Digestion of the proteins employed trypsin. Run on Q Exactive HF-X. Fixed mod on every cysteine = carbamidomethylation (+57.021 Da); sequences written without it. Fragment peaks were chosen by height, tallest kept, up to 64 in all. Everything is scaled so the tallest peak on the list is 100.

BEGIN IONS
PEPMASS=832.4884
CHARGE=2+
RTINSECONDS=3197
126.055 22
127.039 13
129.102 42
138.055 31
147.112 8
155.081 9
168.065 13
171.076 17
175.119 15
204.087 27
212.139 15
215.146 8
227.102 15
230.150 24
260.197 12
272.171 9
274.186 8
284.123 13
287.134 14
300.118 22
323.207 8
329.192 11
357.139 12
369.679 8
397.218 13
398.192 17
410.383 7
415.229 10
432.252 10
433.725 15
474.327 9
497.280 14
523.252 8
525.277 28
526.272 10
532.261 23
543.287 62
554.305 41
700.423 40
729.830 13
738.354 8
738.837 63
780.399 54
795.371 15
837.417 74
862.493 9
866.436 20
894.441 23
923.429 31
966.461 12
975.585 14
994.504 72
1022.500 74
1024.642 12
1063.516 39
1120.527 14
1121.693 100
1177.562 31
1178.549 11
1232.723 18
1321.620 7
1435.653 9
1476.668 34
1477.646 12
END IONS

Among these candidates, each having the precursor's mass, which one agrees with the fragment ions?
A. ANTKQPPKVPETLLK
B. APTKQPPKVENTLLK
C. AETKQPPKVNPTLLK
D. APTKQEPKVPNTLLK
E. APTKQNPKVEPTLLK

(A)

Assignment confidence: very strong, 99%
Assignments: 129.102 -> y1-H2O+, 147.112 -> y1+, 260.197 -> y2+, 287.134 -> b3+, 323.207 -> internal PPK, 397.218 -> b4-H2O+, 415.229 -> b4+, 474.327 -> y4+, 525.277 -> b5-H2O+, 543.287 -> b5+, 700.423 -> y6+, 1024.642 -> y9+, 1121.693 -> y10+, 1232.723 -> y11-NH3+